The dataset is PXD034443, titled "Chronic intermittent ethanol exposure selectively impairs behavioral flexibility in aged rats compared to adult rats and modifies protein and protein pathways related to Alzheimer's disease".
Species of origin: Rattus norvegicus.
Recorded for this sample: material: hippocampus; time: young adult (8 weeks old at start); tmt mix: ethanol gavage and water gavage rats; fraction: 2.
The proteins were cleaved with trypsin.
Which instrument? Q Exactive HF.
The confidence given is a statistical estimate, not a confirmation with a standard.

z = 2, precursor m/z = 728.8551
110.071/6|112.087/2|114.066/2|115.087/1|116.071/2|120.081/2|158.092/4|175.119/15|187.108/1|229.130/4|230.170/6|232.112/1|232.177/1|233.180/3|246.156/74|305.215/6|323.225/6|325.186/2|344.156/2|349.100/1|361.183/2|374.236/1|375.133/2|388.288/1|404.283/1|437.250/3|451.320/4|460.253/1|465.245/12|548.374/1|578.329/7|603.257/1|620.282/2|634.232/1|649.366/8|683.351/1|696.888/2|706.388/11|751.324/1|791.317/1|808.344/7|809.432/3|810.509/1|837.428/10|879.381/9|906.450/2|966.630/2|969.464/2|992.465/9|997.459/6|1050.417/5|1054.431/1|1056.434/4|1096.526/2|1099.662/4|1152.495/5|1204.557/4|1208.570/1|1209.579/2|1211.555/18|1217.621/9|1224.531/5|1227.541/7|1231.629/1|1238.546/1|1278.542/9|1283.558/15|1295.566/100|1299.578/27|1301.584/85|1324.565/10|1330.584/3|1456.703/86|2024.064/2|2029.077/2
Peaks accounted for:
175.119  y1 +R
246.156  y2 +A
361.183  y3 +D
460.253  y4 +V
620.282  y5 +C[Carbamidomethyl]
751.324  y6 +M
808.344  y7 +G
879.381  y8 +A
992.465  y9 +I
465.245  b1 +[TMTpro]-C[Carbamidomethyl]
578.329  b2 +I
649.366  b3 +A
706.388  b4 +G
837.428  b5 +M
997.459  b6 +C[Carbamidomethyl]
1096.526  b7 +V
1211.555  b8 +D
158.092  y1-NH3
229.130  y2-NH3
344.156  y3-NH3
603.257  y5-NH3
791.317  y7-NH3
437.250  a1
809.432  a5
969.464  a6
1456.703  parent
349.100  internal GMC[Carbamidomethyl]
375.133  internal C[Carbamidomethyl]VD
112.087  imm(R-NH3)
305.215  cleaved tag
Suggested sequence: [TMTpro]-C[Carbamidomethyl]IAGMC[Carbamidomethyl]VDAR (confidence 99%)
Modifications: a TMTpro tag on the N-terminus, carbamidomethylation on C1 and carbamidomethylation on C6; Formula: C52[13C]7H102N16[15N]2O18S3; Explained intensity: 47%; Bond coverage: 9 of 9; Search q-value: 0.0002; Observed mass: 1455.696 Da; Residues the ladder does not order: none